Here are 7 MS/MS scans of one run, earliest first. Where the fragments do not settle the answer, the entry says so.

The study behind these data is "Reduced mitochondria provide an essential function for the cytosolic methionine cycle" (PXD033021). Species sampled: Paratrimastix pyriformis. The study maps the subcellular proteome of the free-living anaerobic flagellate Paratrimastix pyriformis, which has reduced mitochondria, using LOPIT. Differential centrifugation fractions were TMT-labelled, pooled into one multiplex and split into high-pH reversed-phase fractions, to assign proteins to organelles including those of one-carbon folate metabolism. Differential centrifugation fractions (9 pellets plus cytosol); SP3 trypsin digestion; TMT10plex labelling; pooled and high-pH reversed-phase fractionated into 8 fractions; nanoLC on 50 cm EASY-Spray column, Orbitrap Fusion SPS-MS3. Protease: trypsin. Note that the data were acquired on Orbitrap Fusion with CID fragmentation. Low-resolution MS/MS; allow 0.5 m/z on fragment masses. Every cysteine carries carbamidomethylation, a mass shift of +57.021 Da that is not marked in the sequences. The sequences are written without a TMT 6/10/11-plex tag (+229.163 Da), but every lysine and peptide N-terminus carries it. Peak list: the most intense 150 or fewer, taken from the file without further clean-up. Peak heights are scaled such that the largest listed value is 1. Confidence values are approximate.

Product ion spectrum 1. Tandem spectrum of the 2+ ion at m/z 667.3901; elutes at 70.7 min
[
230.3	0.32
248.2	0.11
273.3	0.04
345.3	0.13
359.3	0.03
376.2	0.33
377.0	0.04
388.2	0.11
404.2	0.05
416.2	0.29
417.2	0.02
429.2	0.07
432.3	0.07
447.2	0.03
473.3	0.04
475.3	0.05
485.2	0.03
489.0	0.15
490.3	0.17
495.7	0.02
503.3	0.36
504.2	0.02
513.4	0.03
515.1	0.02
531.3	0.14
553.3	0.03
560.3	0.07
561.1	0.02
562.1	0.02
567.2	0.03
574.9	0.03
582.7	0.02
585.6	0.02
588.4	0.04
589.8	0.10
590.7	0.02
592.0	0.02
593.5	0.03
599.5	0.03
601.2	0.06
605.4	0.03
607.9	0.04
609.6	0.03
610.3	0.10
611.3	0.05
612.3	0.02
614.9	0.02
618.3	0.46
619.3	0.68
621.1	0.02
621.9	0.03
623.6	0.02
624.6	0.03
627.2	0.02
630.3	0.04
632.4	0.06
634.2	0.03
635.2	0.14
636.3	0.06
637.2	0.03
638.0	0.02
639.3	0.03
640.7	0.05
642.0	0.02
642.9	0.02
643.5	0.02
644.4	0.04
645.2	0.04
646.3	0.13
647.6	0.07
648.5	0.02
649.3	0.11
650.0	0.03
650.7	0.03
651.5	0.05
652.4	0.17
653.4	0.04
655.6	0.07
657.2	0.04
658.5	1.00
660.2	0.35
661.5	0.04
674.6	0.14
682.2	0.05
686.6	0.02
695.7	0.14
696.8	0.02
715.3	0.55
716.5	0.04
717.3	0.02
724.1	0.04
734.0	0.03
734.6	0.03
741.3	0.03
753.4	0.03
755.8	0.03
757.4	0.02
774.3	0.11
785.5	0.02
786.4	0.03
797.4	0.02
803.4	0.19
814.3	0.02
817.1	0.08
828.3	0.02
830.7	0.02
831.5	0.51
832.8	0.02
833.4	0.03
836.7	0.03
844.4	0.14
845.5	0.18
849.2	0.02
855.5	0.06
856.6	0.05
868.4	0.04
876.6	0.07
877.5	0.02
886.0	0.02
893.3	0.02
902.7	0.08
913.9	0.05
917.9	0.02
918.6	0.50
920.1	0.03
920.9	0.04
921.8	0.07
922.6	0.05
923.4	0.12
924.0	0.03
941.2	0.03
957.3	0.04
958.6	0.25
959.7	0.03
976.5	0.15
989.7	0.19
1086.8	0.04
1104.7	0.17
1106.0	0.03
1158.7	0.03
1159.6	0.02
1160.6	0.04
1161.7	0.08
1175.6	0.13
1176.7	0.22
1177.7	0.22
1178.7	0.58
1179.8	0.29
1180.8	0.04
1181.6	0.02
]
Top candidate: DSVQ[Deamidated]NAIK (prob. 99%)
Fragment assignments:
b1+: 345.3
y1+: 376.2
a2+: 404.2
b2+: 432.3
a3+: 503.3
b3+: 531.3
y3+: 560.3
p-H2O++: 658.5
b4+: 660.2
y4+: 674.6
b5-NH3+: 757.4
b5+: 774.3
y5+: 803.4
b6+: 845.5
b7+: 958.6
b7+ isotope: 959.7
y7+: 989.7

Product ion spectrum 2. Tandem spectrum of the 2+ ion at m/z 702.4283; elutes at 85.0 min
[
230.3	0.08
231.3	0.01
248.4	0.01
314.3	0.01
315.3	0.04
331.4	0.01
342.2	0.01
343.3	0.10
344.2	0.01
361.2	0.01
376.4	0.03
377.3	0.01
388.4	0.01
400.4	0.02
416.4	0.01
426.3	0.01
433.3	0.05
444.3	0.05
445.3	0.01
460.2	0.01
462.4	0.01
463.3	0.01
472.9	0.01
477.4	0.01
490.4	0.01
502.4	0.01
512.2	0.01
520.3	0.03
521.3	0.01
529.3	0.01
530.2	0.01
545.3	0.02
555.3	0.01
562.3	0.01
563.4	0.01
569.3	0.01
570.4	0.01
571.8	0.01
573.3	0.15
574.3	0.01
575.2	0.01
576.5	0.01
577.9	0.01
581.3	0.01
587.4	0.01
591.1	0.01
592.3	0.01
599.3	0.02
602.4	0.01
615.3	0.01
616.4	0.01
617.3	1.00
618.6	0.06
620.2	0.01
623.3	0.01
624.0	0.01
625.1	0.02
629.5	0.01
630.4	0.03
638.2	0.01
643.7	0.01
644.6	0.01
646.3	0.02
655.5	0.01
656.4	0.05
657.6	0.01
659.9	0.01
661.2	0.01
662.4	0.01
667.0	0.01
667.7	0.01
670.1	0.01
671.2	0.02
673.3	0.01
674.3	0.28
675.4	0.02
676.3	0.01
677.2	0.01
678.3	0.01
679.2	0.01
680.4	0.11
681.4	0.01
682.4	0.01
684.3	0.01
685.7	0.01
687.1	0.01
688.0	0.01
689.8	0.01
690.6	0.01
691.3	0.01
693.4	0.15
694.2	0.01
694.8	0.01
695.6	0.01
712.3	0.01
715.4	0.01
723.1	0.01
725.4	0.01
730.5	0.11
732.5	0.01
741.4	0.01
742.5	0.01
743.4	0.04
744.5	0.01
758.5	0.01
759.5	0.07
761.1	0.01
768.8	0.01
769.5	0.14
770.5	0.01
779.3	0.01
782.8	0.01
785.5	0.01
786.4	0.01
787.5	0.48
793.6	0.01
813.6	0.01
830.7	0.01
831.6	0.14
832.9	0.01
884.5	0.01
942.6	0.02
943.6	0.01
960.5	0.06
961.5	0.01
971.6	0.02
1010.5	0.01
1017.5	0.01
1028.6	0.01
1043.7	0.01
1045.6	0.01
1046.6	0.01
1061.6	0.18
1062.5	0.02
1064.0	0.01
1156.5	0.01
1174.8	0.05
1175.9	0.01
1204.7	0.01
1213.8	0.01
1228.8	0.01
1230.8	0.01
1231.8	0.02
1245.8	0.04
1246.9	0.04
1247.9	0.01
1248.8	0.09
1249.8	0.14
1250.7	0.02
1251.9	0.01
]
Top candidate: LTQ[Deamidated]TIPSGK (prob. 99%)
Fragment assignments:
a1+: 315.3
b1+: 343.3
y1+: 376.4
y1+ isotope: 377.3
y2+: 433.3
b2+: 444.3
b2+ isotope: 445.3
y3+: 520.3
y3+ isotope: 521.3
a3+: 545.3
b3+: 573.3
b3+ isotope: 574.3
y4+: 617.3
a4+: 646.3
b4-H2O+: 656.4
b4-H2O+ isotope: 657.6
b4+: 674.3
b4+ isotope: 675.4
p-H2O++: 693.4
y5+: 730.5
a5+: 759.5
b5-H2O+: 769.5
b5+: 787.5
y6+: 831.6
y7+: 960.5
y7+ isotope: 961.5
y8+: 1061.6
y8+ isotope: 1062.5

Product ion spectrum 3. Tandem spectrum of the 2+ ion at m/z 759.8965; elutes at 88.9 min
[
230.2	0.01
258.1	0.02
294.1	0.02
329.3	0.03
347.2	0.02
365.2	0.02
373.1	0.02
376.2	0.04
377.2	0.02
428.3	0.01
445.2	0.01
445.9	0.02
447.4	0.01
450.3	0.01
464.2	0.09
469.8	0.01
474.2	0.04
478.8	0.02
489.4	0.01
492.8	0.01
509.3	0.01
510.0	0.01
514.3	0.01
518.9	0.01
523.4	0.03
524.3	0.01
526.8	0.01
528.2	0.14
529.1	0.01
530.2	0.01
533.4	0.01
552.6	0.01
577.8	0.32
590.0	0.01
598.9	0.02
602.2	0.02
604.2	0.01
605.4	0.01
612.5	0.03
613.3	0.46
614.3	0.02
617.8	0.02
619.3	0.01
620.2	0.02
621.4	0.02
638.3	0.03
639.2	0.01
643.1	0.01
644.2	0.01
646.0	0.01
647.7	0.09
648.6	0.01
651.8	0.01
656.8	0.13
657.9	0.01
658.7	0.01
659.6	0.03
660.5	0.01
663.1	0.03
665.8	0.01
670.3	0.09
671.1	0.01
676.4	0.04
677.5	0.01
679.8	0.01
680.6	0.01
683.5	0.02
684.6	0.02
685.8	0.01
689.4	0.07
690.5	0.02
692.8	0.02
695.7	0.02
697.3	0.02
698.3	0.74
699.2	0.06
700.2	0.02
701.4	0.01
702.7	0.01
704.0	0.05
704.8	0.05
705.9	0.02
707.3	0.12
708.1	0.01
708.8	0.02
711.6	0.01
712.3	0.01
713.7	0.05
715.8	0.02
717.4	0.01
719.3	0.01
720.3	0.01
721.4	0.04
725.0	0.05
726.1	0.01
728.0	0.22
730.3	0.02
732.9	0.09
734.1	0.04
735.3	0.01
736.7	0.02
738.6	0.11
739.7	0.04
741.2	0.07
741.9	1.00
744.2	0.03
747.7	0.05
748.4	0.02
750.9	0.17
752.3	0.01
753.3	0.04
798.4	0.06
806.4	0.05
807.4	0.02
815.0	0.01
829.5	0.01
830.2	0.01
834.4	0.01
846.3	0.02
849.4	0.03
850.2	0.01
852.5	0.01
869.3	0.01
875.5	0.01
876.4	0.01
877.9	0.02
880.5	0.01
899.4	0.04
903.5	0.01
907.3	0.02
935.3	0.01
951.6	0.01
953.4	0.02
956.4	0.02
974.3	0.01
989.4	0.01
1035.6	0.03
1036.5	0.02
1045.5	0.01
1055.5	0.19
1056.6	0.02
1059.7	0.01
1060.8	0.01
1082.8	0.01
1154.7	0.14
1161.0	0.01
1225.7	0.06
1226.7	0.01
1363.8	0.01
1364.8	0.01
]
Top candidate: EDPVQTGVVASTS (prob. 90%)
Fragment assignments:
y4-H2O+: 347.2
y4+: 365.2
y5+: 464.2
b2+: 474.2
y7+: 620.2
b4+: 670.3
b4+ isotope: 671.1
y8+: 721.4
p-H2O++: 750.9
b5+: 798.4
y9+: 849.4
b6+: 899.4
b8+: 1055.5
b8+ isotope: 1056.6
b9+: 1154.7
b10+: 1225.7
b10+ isotope: 1226.7

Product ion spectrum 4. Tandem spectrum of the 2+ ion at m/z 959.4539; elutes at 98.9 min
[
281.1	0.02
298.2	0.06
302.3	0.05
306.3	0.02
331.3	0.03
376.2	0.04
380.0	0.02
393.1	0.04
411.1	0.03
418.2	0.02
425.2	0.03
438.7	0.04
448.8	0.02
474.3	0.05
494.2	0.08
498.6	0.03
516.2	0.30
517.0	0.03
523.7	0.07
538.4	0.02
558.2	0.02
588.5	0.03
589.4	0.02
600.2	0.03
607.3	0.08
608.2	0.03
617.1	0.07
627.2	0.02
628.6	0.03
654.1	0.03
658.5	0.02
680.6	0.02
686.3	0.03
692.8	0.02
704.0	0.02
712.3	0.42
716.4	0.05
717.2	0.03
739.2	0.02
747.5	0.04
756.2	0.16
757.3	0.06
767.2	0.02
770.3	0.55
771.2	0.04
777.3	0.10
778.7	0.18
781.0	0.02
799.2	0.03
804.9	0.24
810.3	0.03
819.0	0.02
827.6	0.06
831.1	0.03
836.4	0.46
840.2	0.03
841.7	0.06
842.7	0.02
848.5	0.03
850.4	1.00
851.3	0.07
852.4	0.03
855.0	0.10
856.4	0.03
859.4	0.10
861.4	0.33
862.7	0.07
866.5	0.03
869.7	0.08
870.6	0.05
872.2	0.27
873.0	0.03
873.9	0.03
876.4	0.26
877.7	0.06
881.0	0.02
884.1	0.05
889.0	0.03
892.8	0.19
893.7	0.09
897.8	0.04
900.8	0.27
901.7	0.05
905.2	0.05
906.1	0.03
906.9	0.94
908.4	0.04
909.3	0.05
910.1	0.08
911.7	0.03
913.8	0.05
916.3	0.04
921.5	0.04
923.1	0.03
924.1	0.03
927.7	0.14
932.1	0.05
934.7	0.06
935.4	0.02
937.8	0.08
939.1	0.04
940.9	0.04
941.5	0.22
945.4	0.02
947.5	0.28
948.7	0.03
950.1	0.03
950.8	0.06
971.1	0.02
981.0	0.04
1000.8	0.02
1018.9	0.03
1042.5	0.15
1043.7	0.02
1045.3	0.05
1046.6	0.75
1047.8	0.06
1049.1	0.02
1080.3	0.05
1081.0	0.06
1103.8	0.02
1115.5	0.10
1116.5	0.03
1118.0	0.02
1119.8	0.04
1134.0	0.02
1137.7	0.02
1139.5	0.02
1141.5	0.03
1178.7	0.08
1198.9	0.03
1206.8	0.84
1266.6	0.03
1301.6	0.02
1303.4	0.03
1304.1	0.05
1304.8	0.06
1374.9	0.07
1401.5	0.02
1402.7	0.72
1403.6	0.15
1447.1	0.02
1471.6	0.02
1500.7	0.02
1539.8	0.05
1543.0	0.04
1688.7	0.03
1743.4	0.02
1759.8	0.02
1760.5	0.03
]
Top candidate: GCGLCVAVCPVHCIS (prob. 99%)
Fragment assignments:
y4+: 516.2
y4+ isotope: 517.0
y6+: 712.3
b12++: 770.3
b5+: 777.3
a6+: 848.5
b13++: 850.4
b6-NH3+: 859.4
y7+: 872.2
y7+ isotope: 873.0
b6+: 876.4
b14++: 906.9
b7+: 947.5
b7+ isotope: 948.7
y9+: 1042.5
b8+: 1046.6
b8+ isotope: 1047.8
y10+: 1141.5
y11+: 1301.6
b11+: 1402.7
b11+ isotope: 1403.6
b12+: 1539.8

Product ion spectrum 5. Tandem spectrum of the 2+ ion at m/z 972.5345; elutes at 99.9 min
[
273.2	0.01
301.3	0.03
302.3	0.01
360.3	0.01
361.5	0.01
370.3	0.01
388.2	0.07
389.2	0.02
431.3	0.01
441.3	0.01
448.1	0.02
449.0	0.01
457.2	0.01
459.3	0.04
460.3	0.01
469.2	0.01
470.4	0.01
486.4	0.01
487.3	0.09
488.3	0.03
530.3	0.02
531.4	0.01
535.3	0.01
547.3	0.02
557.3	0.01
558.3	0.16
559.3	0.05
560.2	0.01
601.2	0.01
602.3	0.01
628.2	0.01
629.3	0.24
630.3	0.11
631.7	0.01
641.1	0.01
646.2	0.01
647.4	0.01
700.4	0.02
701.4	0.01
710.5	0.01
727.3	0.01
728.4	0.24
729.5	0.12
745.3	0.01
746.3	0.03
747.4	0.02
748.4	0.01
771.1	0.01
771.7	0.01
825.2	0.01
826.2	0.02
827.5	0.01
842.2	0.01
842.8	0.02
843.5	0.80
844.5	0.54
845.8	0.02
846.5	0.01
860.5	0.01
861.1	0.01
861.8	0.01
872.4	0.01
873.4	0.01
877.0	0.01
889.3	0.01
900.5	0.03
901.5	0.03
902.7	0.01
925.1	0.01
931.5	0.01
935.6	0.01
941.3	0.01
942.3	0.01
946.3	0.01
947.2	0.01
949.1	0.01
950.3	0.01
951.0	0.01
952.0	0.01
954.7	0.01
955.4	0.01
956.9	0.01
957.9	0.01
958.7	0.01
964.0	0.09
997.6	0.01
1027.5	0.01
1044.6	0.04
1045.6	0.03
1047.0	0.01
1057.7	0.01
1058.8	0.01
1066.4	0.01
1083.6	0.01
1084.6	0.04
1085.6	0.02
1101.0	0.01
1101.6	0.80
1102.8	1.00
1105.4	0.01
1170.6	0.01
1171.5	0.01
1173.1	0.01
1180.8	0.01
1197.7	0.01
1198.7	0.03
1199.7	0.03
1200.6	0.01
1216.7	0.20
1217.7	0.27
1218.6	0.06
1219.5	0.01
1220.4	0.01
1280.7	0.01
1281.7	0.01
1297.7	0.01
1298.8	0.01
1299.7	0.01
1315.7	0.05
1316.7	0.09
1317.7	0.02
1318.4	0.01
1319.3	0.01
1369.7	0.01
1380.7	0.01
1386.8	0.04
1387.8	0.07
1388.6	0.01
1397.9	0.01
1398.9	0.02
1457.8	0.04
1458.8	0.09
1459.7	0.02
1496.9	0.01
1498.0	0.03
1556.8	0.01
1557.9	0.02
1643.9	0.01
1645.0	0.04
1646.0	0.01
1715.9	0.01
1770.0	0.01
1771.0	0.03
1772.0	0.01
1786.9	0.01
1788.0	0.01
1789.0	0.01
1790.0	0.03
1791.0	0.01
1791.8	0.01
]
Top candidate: ASVAAVN[Deamidated]GPSLTVVSGER (prob. 99%)
Fragment assignments:
b1+: 301.3
b2+: 388.2
b2+ isotope: 389.2
y4+: 448.1
y4+ isotope: 449.0
a3+: 459.3
b3+: 487.3
b3+ isotope: 488.3
b4+: 558.3
b4+ isotope: 559.3
b5+ or y6-NH3+: 629.3
a6+: 700.4
b6+: 728.4
y7+: 747.4
y7+ isotope: 748.4
b7+: 843.5
b7+ isotope: 844.5
b8+: 900.5
y10+: 1044.6
y11+: 1101.6
y12-H2O+: 1198.7
y12-H2O+ isotope: 1199.7
y12+: 1216.7
y13+: 1315.7
y14+: 1386.8
y15+: 1457.8

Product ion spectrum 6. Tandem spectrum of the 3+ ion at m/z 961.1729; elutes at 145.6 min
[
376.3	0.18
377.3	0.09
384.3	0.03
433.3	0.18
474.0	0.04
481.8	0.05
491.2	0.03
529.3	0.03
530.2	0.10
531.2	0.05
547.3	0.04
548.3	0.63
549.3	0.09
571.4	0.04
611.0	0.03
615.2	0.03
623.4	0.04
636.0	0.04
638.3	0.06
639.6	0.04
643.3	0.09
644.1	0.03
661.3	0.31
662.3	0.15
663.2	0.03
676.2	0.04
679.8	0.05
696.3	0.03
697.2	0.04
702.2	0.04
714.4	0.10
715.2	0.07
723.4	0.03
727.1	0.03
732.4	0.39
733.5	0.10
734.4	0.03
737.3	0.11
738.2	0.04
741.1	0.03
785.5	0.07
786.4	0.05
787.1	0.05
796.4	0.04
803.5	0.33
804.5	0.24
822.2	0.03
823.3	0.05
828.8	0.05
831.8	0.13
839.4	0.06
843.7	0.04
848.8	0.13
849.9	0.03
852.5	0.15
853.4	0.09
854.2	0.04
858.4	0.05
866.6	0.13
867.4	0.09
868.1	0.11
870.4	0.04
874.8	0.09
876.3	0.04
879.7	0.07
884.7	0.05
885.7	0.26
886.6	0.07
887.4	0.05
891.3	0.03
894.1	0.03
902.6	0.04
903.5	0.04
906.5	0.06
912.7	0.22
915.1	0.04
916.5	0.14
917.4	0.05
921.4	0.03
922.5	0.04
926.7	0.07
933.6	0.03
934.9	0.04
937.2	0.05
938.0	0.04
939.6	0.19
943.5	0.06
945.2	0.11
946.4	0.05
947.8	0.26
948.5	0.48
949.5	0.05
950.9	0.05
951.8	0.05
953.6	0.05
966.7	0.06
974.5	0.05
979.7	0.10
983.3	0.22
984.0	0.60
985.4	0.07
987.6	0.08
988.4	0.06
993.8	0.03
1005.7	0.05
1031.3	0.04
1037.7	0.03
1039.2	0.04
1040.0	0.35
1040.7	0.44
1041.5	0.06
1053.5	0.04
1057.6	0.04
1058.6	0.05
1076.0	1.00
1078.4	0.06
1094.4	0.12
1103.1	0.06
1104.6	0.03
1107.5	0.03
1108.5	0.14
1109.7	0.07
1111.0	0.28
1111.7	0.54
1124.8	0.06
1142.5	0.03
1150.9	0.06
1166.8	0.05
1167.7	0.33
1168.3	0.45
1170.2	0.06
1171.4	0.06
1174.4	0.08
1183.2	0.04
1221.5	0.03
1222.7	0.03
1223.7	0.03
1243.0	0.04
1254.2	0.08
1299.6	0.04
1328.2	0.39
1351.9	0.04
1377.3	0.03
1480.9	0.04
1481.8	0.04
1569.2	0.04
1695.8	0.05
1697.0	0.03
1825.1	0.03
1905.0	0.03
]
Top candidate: GFGFVELENEESQQAAIAALN[Deamidated]GK (prob. 99%)
Fragment assignments:
y1+: 376.3
y2+: 433.3
b3+: 491.2
y3-H2O+: 530.2
y3+: 548.3
y3+ isotope: 549.3
b4+: 638.3
y4-H2O+: 643.3
y4+: 661.3
y4+ isotope: 662.3
y5-H2O+: 714.4
y5+: 732.4
y5+ isotope: 733.5
b5+: 737.3
b5+ isotope: 738.2
y6+: 803.5
b13++: 848.8
b14++: 912.7
y7+: 916.5
y7+ isotope: 917.4
b15++: 947.8
b16++: 983.3
y8+: 987.6
b17++: 1040.0
y9+: 1058.6
b8+: 1108.5
b8+ isotope: 1109.7
b19++: 1111.0
b20++: 1167.7
b13+: 1695.8

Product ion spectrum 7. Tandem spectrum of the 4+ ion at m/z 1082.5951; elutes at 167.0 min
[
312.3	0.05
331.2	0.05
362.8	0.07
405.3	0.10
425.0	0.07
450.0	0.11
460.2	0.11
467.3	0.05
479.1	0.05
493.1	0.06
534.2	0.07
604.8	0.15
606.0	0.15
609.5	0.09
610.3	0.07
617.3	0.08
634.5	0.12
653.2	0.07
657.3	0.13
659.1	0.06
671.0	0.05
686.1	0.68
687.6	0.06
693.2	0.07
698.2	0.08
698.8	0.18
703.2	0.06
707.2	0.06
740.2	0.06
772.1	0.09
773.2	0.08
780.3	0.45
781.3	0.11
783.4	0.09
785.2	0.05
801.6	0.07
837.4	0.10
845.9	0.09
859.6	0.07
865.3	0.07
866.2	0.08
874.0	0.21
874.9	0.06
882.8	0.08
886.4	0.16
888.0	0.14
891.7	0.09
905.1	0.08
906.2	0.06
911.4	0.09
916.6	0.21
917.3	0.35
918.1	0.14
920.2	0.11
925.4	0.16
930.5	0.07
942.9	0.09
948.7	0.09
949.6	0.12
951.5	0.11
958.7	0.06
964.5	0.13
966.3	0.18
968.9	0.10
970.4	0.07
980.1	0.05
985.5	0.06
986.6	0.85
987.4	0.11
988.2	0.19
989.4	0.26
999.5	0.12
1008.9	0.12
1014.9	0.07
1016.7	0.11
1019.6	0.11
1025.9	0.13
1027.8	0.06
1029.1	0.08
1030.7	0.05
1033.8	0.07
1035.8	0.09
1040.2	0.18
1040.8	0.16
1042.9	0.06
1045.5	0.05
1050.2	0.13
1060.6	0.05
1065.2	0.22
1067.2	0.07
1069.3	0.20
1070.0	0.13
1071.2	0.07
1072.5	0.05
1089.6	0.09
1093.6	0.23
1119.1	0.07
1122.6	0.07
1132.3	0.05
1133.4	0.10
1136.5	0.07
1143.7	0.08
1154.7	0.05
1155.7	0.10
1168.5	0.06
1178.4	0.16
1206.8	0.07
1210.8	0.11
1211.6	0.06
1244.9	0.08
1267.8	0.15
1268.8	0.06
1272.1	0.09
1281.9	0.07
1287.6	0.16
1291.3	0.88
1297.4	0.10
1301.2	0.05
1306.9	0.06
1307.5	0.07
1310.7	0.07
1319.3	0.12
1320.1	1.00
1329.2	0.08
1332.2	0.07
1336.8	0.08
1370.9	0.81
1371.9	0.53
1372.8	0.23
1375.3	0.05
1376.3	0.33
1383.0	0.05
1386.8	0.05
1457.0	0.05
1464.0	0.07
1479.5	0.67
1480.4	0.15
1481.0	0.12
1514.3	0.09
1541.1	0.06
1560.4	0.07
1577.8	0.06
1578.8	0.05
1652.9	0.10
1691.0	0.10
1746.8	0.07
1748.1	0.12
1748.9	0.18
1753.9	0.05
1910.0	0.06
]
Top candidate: SADEATIAPNLTYLGPAGVINLMGKPPSPGLSVAFVSGR at M+1 (prob. 20%) / SADEATIAPNLTYLGPAGVIN[Deamidated]LMGKPPSPGLSVAFVSGR (prob. 20%)
A deamidated peptide is hard to tell from a heavier isotope of the unmodified one.
Fragment assignments for the first candidate:
y14++: 686.1
b5+: 703.2
b7+: 917.3
b7+ isotope: 918.1
b8-H2O+: 970.4
b18++: 986.6
b8+: 988.2
b19++: 1035.8
y11+: 1089.6
y21++: 1178.4
y22++: 1206.8
b23++: 1272.1
y25++: 1319.3
y14+: 1370.9
y14+ isotope: 1371.9
b15+: 1746.8